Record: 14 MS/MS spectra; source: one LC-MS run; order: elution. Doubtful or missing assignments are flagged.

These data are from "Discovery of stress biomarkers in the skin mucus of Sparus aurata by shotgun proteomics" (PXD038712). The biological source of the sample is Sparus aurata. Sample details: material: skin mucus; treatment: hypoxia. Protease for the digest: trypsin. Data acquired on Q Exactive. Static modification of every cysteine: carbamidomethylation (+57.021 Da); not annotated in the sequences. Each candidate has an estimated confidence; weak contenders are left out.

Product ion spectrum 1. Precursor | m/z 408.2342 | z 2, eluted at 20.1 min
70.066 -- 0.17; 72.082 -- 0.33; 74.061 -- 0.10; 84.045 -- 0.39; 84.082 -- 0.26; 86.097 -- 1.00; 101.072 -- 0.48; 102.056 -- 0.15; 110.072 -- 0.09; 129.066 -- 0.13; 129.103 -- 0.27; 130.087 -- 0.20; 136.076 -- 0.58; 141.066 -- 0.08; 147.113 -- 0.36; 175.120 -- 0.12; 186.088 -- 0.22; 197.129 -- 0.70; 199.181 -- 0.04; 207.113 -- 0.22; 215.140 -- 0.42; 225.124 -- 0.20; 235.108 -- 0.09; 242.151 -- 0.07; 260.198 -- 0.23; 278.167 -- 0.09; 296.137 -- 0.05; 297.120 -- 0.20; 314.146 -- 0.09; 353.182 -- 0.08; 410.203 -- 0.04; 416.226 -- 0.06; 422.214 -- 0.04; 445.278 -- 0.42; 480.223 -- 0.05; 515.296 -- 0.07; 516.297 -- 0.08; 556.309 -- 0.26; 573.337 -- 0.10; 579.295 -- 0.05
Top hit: no peptide assigned
Neutral mass: 814.454 Da

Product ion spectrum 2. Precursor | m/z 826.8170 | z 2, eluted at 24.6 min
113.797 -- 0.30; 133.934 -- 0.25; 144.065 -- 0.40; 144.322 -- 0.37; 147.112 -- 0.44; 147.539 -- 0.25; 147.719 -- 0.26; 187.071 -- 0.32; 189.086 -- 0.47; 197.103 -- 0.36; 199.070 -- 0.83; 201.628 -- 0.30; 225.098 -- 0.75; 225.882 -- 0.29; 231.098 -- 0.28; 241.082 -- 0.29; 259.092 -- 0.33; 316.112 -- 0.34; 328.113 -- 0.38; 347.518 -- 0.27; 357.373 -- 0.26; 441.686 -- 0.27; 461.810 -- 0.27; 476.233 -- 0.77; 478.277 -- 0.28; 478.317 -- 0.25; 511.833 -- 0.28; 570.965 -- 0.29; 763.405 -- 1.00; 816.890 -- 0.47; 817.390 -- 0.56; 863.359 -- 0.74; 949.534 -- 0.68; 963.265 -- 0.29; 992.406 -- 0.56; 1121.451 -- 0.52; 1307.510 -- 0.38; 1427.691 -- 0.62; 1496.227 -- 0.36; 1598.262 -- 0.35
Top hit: not identified
Neutral mass: 1651.619 Da

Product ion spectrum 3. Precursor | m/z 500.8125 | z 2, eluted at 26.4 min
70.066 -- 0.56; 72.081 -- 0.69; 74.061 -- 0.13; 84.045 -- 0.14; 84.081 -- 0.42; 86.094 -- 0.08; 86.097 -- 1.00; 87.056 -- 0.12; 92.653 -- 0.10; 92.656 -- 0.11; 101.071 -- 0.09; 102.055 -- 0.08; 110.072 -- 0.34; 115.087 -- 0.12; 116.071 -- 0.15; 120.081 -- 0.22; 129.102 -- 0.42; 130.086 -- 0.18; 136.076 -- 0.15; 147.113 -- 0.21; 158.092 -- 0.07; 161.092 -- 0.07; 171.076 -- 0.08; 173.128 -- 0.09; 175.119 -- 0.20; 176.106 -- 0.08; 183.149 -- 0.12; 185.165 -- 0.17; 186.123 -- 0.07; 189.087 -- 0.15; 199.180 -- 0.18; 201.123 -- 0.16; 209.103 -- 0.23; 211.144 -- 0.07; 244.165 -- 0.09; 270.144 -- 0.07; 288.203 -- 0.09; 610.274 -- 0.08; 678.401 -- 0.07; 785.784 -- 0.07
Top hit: no peptide assigned
Neutral mass: 999.610 Da

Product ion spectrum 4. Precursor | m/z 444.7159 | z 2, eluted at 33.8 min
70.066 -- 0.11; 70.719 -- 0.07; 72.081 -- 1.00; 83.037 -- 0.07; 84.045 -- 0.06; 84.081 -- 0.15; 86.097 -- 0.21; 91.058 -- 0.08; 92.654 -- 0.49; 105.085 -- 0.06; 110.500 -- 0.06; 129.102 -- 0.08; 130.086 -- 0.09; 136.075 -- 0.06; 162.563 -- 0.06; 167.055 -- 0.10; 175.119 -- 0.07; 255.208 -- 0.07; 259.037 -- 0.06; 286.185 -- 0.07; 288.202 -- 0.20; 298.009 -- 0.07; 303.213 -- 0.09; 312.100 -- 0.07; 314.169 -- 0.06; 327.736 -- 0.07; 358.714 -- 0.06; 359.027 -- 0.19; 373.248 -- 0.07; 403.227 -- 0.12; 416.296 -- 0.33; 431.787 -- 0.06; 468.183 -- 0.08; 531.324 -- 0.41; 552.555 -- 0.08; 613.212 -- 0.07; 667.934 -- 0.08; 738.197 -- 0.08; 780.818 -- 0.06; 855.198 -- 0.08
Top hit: [Gln->pyro-Glu]-QMKDDIR
Match confidence: 35%
Alternatives: nothing close
Neutral mass: 887.417 Da
Peak labels: y1 at 175.119, y2 at 288.202, y3 at 403.227, b4-H2O at 468.183, a1 at 84.045, immonium K-NH3 at 84.081, immonium L/I at 86.097

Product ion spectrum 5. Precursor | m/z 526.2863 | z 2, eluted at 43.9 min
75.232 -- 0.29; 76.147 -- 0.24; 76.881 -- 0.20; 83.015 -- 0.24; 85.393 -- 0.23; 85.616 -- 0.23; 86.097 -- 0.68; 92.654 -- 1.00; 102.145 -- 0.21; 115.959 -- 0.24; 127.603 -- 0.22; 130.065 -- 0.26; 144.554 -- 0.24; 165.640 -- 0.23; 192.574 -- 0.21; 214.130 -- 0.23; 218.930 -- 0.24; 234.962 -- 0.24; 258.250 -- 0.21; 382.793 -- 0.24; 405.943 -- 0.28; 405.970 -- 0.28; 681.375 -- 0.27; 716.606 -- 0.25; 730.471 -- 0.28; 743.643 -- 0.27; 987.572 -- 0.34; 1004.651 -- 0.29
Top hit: none found
Neutral mass: 1050.558 Da

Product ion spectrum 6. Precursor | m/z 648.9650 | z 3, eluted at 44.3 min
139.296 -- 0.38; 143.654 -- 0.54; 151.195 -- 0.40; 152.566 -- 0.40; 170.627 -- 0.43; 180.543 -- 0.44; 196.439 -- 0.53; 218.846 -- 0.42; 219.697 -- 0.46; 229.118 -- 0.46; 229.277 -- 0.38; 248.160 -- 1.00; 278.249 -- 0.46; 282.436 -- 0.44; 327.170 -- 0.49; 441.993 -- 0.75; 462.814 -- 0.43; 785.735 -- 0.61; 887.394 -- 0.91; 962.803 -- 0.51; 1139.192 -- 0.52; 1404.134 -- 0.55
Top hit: LDQPSQFGGQPCNFHGR
Match confidence: 60%
Alternatives: nothing close
Neutral mass: 1943.873 Da
Peak labels: y7 at 887.394, b2 at 229.118

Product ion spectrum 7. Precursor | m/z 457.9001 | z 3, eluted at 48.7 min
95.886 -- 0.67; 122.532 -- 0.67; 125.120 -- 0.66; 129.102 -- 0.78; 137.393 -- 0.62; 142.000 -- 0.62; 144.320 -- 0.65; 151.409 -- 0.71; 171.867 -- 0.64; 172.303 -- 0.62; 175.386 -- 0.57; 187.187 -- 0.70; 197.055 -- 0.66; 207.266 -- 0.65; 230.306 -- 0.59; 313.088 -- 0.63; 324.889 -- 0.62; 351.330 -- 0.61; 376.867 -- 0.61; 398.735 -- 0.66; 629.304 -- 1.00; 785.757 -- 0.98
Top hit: unassigned
Neutral mass: 1370.678 Da

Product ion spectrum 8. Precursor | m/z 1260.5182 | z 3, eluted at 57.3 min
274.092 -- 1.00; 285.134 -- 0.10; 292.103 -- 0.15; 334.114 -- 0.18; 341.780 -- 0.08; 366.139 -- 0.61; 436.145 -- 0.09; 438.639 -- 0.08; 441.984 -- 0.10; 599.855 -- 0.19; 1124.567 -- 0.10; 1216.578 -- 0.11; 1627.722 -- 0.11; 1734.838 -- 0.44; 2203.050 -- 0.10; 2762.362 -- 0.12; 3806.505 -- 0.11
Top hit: no peptide assigned
Neutral mass: 3778.533 Da

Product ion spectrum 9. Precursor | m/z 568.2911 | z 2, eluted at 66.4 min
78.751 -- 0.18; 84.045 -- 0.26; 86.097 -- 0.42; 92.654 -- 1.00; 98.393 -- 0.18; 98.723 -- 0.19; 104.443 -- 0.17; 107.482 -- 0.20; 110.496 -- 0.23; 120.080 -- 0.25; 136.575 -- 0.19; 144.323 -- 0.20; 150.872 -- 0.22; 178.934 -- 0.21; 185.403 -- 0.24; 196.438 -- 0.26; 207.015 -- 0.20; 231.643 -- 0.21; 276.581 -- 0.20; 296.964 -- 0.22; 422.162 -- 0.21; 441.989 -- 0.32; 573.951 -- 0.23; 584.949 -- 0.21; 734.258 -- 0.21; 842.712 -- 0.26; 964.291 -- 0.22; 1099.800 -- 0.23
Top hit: not identified
Neutral mass: 1134.568 Da

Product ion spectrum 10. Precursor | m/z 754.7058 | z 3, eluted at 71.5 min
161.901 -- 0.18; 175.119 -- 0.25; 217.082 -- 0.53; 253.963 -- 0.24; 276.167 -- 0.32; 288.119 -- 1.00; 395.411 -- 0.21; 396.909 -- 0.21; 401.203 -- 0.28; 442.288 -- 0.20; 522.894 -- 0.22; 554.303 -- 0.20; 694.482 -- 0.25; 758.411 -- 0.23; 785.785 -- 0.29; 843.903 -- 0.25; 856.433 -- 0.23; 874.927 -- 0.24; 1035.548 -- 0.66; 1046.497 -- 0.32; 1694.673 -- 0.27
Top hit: unidentified
Neutral mass: 2261.096 Da

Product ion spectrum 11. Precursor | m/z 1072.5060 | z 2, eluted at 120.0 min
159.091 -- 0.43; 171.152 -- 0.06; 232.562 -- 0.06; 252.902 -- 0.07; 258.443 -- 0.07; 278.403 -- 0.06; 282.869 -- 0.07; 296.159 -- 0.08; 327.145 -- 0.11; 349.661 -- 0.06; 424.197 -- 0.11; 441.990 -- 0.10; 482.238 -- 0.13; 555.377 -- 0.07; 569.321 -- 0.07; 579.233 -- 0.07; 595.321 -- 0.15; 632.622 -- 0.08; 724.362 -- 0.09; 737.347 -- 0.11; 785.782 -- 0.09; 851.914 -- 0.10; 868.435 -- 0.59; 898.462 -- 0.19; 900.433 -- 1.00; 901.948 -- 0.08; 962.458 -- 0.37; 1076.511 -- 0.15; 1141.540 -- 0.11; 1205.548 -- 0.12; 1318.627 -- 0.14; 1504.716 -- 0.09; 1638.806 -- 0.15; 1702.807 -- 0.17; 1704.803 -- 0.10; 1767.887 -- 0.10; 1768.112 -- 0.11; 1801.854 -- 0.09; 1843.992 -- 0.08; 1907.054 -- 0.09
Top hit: THTGDKPYSCKTCGKTFR
Match confidence: 30%
Alternatives: nothing close
Neutral mass: 2142.997 Da
Peak labels: y12 at 1504.716, b7 at 737.347, b8 at 900.433

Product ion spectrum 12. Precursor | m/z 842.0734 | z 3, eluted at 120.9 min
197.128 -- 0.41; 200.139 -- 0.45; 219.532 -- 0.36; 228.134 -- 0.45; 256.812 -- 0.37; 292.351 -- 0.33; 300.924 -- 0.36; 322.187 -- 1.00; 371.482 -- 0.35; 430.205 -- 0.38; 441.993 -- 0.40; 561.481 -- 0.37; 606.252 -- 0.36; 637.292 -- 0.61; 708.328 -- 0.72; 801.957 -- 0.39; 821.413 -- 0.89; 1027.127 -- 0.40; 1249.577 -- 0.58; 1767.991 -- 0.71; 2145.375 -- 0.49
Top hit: no confident match
Neutral mass: 2523.198 Da

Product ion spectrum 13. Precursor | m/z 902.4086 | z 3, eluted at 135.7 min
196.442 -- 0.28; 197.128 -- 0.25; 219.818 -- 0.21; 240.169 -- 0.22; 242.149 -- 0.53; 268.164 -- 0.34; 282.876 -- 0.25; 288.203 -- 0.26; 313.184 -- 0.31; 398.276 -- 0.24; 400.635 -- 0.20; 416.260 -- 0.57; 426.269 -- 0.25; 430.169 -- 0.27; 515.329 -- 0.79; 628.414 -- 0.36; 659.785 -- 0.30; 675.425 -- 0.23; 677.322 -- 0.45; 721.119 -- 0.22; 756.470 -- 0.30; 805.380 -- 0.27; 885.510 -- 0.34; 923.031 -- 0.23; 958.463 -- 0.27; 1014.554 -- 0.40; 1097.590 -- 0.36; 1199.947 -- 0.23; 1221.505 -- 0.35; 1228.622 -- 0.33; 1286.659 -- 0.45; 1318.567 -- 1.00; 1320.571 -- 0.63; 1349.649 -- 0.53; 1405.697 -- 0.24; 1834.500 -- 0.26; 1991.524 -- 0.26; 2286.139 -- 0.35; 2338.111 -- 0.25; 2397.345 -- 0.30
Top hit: not identified
Neutral mass: 2704.204 Da

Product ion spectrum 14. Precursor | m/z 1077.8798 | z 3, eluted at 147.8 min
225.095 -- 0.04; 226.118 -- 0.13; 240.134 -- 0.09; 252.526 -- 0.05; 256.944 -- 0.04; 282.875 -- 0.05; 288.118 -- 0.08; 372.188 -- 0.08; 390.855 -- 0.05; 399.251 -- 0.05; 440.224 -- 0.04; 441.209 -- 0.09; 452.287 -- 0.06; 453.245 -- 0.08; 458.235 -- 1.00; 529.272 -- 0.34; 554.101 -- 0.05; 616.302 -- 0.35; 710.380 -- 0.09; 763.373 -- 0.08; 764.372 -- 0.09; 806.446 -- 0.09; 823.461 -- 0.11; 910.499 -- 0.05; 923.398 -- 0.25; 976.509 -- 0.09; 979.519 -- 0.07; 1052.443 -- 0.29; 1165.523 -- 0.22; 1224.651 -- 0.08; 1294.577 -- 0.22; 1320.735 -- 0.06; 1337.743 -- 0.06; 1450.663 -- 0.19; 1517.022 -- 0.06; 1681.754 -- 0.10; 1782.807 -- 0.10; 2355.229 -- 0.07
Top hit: unknown
Neutral mass: 3230.618 Da